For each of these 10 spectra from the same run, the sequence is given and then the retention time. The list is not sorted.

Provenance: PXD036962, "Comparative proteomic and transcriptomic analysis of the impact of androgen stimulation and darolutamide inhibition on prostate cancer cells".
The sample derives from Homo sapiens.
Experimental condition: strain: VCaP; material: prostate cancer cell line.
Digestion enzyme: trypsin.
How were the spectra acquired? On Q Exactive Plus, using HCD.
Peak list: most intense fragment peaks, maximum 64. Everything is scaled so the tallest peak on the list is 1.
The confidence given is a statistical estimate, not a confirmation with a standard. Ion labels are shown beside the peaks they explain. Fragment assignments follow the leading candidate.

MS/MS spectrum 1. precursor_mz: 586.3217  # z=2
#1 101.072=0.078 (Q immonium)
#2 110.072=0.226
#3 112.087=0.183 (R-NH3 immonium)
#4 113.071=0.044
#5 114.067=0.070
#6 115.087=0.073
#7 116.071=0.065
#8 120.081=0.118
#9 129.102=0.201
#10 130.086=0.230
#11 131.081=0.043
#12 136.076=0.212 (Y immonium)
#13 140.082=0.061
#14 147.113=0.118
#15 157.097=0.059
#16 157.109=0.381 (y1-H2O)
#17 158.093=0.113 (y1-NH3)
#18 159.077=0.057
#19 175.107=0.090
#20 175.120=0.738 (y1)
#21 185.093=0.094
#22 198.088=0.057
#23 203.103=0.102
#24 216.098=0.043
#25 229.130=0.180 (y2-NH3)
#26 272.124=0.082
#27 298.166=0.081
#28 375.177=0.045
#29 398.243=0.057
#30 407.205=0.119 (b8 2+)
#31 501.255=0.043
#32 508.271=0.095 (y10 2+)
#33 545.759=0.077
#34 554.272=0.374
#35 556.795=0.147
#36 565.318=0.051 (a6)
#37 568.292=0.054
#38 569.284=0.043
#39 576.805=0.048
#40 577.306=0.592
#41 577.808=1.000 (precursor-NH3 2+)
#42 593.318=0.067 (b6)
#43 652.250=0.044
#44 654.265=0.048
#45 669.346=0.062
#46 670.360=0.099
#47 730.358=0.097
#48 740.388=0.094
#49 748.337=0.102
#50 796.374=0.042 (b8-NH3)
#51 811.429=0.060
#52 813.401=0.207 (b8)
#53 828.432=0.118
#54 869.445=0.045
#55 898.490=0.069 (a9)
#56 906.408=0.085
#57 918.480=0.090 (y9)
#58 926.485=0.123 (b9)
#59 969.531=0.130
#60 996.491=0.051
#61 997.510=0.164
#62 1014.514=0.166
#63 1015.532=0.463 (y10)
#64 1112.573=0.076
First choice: RPGGPQYGIAR 99%
tR = 28.6 min

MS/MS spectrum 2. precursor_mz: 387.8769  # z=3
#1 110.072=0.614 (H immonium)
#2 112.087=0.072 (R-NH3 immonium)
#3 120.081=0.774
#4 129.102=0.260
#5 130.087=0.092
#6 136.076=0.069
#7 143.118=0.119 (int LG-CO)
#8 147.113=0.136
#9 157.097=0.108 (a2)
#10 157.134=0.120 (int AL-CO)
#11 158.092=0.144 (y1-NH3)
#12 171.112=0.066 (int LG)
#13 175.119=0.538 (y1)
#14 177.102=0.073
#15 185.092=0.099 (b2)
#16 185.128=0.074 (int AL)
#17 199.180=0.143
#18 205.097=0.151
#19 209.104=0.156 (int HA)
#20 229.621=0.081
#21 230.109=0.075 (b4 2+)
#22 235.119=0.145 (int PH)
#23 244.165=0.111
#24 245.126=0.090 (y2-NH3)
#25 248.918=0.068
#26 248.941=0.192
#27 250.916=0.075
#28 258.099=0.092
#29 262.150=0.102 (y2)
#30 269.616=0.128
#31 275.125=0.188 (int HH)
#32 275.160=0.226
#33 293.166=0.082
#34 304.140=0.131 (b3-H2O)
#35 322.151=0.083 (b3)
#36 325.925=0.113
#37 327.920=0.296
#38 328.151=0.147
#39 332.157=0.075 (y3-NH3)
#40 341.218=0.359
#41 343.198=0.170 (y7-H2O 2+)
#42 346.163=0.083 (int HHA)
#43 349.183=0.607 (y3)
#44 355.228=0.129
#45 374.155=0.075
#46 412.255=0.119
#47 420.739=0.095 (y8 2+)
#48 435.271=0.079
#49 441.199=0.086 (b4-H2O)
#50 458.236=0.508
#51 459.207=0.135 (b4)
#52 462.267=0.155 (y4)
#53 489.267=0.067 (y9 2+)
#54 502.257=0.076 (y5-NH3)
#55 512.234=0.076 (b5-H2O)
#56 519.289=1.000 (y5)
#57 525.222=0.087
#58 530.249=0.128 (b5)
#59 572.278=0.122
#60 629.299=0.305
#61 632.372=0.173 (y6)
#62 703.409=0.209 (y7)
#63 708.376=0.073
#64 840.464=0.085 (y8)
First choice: SPHHALGLSSR 99%
tR = 23.4 min

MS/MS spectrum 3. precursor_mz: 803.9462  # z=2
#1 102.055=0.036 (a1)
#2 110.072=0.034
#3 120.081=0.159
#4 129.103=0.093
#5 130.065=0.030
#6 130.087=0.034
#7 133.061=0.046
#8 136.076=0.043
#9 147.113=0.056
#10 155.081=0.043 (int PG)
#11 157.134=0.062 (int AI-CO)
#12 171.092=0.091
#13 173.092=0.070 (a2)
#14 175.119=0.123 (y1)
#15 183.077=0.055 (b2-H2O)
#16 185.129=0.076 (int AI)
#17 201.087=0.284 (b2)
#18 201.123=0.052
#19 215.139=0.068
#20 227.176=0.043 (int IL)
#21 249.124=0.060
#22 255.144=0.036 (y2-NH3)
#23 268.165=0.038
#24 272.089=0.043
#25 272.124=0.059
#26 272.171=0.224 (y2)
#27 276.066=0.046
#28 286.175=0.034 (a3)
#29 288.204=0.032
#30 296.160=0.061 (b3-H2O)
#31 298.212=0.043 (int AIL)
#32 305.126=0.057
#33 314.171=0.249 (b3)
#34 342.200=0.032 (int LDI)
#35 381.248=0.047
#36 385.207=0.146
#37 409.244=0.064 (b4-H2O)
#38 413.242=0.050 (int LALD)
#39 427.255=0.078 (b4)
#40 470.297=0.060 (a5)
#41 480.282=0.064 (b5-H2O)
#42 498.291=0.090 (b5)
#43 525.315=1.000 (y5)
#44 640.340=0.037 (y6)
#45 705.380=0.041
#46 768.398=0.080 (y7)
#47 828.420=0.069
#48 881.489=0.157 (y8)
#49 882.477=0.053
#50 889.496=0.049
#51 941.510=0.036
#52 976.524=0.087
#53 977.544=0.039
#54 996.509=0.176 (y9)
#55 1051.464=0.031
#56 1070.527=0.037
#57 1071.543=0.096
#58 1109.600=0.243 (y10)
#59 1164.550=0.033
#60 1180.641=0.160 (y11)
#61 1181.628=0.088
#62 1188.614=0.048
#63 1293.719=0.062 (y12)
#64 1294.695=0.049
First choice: EAILALDIQDPGVPR 99%
tR = 77.9 min

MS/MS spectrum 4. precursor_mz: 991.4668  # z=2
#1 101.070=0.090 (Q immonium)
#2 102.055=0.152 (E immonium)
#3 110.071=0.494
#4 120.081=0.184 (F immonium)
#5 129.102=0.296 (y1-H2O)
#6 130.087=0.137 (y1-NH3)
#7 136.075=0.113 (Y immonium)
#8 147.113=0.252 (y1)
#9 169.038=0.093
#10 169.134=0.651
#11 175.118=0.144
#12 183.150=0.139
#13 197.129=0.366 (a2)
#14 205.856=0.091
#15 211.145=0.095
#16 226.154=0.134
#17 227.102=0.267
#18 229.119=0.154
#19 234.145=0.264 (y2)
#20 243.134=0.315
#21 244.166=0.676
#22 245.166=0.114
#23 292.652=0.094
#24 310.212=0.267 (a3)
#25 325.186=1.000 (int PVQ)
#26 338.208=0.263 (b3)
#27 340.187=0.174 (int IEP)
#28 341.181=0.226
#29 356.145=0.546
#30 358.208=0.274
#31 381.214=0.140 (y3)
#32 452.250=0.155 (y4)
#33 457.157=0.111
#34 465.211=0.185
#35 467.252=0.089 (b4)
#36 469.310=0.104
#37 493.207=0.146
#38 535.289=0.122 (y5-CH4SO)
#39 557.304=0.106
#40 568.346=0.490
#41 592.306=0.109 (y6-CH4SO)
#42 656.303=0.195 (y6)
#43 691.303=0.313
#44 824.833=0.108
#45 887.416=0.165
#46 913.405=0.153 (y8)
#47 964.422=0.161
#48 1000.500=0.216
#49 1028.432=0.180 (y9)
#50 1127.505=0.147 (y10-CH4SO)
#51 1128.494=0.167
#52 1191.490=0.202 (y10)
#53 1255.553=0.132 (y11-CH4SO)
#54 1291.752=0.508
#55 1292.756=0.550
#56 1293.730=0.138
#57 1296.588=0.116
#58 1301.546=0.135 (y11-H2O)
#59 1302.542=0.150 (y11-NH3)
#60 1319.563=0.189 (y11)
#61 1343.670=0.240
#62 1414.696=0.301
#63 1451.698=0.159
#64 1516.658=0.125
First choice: [Gln->pyro-Glu]-QLIEPVQYDEQGM[Oxidation]AFSK 99%
tR = 73.4 min

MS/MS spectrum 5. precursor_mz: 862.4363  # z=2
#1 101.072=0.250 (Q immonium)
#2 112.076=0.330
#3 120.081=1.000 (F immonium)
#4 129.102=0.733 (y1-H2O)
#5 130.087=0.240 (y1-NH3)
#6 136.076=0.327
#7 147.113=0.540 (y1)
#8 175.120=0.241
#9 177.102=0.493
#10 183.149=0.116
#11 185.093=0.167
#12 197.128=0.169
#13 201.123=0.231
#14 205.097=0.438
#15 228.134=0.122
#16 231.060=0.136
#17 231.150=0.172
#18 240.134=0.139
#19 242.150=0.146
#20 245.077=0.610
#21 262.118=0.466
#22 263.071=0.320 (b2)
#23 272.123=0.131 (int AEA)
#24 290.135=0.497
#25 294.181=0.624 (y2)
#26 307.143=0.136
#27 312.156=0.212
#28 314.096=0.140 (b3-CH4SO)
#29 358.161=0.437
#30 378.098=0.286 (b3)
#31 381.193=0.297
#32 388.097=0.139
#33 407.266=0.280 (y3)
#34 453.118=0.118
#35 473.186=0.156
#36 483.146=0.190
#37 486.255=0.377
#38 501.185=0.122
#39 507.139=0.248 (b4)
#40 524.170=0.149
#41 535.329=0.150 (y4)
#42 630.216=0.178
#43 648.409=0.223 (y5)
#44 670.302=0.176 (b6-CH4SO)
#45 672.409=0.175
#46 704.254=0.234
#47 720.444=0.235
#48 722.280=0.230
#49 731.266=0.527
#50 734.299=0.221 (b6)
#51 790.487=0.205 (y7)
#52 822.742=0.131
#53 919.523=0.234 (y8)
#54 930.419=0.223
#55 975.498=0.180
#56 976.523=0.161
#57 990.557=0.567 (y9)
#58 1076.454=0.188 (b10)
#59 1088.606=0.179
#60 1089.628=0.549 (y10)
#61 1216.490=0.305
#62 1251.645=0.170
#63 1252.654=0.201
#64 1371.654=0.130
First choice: M[Oxidation]DDEKVAEAALQIFK 99%
tR = 79.2 min

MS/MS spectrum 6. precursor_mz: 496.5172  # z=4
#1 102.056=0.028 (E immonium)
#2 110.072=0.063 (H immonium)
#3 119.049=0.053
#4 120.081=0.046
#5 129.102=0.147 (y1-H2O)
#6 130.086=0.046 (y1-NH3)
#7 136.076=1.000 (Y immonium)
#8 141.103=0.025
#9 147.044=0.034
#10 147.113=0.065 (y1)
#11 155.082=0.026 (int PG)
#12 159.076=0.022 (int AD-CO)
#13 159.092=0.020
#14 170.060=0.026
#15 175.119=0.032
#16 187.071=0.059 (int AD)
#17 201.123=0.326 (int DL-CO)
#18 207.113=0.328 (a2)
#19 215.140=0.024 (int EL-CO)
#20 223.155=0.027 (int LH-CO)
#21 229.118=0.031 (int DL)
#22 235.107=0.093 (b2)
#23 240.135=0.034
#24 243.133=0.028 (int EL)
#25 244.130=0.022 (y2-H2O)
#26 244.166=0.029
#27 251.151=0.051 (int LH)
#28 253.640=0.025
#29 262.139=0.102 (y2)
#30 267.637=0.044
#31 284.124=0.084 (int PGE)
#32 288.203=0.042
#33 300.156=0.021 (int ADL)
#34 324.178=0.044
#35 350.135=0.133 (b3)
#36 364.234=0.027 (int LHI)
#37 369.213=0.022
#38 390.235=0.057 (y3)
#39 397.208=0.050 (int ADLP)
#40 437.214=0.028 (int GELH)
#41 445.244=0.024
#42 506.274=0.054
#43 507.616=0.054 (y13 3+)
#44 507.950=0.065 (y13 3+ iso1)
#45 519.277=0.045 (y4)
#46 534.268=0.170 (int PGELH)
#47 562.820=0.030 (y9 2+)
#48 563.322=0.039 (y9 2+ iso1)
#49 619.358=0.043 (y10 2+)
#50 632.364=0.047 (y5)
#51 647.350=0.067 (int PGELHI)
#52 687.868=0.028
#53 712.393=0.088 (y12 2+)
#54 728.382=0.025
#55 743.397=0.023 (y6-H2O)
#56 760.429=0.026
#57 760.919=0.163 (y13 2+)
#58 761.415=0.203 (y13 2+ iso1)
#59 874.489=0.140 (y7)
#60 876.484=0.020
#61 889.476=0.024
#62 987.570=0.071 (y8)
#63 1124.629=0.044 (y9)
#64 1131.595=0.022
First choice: YADLPGELHIIELEKDK 99%
tR = 68.8 min

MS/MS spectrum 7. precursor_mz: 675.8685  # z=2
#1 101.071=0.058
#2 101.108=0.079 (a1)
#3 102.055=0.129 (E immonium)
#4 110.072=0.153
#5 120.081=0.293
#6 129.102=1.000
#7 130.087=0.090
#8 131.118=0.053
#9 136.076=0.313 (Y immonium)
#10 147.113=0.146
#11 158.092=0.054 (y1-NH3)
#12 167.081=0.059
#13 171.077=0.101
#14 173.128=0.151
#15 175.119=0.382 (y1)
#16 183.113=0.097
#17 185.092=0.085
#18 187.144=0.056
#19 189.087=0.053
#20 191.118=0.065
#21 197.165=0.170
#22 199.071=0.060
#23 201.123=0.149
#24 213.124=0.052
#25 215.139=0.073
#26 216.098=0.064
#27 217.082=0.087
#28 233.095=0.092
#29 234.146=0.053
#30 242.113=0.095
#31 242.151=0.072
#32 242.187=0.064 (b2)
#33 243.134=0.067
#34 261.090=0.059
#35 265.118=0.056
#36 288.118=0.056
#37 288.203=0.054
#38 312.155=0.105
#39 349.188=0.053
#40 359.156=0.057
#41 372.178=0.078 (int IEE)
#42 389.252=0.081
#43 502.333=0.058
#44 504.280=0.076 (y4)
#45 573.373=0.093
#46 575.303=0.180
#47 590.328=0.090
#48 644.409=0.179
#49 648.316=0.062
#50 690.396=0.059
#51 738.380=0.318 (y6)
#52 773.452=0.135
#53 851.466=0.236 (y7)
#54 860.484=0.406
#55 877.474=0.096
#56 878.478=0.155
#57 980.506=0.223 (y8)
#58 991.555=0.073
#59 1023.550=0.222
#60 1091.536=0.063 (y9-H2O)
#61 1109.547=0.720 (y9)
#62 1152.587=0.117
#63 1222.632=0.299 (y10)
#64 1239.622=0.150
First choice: KIEELYASLER 99%
tR = 55.0 min

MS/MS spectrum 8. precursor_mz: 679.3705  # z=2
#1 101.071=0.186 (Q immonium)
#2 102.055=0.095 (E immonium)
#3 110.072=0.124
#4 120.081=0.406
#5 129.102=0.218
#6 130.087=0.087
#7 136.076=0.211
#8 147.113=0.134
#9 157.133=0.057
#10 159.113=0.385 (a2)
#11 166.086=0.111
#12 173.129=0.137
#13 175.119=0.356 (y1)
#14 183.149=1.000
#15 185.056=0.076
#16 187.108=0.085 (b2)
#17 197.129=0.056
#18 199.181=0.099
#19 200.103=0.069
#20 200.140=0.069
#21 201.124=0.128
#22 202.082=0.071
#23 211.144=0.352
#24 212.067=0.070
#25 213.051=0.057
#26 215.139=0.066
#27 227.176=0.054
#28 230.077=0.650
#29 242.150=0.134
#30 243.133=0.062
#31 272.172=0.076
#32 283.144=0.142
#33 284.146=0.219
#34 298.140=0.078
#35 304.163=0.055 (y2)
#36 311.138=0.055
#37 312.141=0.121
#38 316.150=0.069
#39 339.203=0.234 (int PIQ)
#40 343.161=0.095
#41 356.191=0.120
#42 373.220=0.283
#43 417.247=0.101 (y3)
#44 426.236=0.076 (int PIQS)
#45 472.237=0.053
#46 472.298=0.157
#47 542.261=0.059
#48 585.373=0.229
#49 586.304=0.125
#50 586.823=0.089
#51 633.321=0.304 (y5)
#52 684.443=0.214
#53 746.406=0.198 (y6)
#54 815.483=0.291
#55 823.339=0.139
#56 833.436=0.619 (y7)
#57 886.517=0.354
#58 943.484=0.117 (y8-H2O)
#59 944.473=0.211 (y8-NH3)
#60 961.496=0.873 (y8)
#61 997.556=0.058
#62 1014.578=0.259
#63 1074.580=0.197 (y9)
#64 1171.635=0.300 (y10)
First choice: SVPIQSLSELER 99%
Likely co-fragmented peptide: DNIQAMVIVPTR (2+), giving b2 230.08, b3 343.16, y3 373.22, b5 542.26, y5 585.37, y6 684.44, y7 815.48, y8 886.52, y9 1014.58
tR = 65.5 min

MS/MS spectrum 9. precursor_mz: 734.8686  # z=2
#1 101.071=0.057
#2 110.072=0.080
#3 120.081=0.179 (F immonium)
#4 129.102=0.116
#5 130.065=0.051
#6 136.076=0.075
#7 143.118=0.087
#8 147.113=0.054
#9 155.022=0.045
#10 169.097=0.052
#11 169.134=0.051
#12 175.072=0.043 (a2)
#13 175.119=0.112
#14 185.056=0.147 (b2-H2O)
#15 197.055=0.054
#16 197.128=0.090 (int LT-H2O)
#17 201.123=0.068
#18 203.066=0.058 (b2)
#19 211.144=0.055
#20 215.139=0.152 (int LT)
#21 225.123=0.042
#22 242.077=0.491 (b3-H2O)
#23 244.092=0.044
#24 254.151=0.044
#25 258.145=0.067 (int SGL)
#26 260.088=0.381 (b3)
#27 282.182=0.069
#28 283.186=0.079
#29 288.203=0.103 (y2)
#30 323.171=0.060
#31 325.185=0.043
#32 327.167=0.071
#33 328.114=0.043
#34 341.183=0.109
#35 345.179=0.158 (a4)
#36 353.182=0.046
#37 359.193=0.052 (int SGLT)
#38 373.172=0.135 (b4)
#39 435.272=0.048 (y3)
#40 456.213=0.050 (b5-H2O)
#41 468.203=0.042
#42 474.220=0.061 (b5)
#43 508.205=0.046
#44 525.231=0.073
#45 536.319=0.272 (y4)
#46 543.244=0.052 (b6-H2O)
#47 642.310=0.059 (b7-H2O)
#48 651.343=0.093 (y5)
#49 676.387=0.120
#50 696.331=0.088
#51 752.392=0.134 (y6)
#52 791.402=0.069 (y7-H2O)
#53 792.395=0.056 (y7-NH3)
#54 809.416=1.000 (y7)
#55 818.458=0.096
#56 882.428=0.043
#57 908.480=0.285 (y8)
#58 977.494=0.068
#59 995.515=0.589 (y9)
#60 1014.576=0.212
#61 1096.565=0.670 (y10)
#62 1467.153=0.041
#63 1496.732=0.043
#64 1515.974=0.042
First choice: DSGLTSVGTDTFRL 99%
tR = 76.4 min

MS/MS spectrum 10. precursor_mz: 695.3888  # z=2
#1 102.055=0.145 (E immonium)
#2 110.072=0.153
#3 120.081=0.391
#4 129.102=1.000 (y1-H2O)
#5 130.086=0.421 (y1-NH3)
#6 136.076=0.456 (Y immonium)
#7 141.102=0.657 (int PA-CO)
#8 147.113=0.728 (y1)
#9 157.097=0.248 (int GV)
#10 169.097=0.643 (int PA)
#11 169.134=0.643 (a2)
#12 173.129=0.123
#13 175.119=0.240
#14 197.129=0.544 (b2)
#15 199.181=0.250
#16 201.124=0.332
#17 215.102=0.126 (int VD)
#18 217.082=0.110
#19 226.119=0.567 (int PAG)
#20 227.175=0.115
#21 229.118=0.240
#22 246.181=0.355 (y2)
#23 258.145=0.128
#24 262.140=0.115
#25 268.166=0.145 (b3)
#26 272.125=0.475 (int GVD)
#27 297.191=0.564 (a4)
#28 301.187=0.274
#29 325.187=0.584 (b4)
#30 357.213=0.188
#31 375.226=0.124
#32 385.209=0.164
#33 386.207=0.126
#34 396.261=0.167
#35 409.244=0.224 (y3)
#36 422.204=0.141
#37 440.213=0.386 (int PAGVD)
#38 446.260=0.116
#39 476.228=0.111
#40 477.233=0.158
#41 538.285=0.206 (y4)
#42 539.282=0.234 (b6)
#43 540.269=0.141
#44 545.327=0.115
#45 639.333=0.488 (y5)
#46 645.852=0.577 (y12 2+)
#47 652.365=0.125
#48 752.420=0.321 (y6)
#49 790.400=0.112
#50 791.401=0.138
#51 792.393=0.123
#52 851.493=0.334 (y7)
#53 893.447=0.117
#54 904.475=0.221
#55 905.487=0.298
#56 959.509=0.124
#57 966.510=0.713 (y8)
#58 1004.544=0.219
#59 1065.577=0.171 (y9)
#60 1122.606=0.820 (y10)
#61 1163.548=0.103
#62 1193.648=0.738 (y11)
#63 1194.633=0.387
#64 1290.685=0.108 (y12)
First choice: VPAGVDVITEYVK 99%
tR = 74.1 min